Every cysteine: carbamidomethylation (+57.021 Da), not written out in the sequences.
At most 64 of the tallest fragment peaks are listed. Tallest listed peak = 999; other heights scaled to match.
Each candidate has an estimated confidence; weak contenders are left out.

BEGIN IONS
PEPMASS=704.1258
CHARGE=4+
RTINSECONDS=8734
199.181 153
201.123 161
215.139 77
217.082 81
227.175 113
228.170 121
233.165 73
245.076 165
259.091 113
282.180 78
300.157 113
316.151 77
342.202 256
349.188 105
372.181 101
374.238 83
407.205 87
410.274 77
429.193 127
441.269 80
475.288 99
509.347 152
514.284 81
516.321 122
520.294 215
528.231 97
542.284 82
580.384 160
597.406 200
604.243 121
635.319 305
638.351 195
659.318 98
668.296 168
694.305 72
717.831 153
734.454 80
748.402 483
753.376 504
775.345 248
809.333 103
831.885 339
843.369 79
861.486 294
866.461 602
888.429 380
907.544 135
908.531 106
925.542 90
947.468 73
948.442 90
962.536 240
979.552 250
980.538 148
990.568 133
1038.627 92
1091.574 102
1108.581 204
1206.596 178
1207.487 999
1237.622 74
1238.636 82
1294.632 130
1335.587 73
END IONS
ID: KPALVAK[Carbamyl]SSILLDVKPWDDETDMAK
How sure: 65%
Runners-up: [Carbamyl]-KPALVAKSSILLDVKPWDDETDMAK - 30%
The doubt is over which residue is modified.
Protein: Elongation factor 1-beta (EEF1B2, P24534) | Taxon: Homo sapiens
Labelled peaks (first sequence):
- 201.123: y2-NH3
- 282.180: b6-NH3^2+
- 342.202: int(LLD)
- 349.188: y3
- 410.274: b4
- 441.269: int(LLDV)
- 509.347: b5
- 580.384: b6
- 604.243: y10^2+
- 659.318: y17^3+
- 668.296: y11^2+
- 694.305: y6
- 717.831: y12^2+
- 734.454: b7-NH3
- 775.345: y13^2+
- 809.333: y7
- 831.885: y14^2+
- 888.429: y15^2+
- 907.544: b9-H2O
- 908.531: b9-NH3
- 925.542: b9
- 1038.627: b10
- 1207.487: y10
- 1335.587: y11

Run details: Derived from Homo sapiens. The protein sample was treated with trypsin for digestion. Precursors were fragmented using HCD.